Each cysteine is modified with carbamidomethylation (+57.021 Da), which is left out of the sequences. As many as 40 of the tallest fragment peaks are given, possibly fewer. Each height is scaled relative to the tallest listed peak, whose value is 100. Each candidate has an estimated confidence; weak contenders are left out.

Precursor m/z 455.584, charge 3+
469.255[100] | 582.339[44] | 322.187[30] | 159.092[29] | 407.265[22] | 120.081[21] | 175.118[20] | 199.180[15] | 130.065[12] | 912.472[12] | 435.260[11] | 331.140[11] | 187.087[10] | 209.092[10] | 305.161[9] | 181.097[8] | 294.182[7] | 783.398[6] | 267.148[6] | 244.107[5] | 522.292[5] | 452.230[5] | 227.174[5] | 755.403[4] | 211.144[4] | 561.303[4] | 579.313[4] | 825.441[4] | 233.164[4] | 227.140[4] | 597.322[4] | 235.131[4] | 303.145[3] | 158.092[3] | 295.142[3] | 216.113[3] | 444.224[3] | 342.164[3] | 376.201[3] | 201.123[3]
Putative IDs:
  EPLISGWLFFR (high, 99%)
Matched intensity: 83%
Bond coverage: 7 of 10
Measured neutral mass: 1363.730 Da
Order taken from the database: E1-I4
Ion assignments: 469.26: y(3); 582.34: y(4); 322.19: y(2); 159.09: Imm-W; 120.08: Imm-F; 175.12: y(1); 199.18: int. LI-CO; 912.47: y(7); 435.26: b(4)-H2O; 331.14: int. SGW; 209.09: b(2)-H2O; 305.16: y(2)-NH3; 783.40: b(7); 267.15: int. FF-CO; 244.11: int. GW; 522.29: b(5)-H2O; 452.23: y(3)-NH3; 227.17: int. LI; 755.40: a(7); 211.14: int. PL; 579.31: b(6)-H2O; 825.44: y(6); 597.32: b(6); 235.13: y(3)^2+; 158.09: y(1)-NH3; 295.14: int. FF; 216.11: int. GW-CO; 444.22: int. ISGW; 376.20: y(5)-NH3^2+; 201.12: int. IS

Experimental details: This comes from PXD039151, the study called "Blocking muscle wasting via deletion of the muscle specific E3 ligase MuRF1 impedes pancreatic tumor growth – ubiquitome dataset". Source organism: Mus musculus. Sample details: material: tibialis anterior muscle (pooled); extract: diGly (K-ε-GG) ubiquitin remnant peptide enrichment. Proteolysis: trypsin. MS/MS on Orbitrap Fusion Lumos, fragmentation by HCD.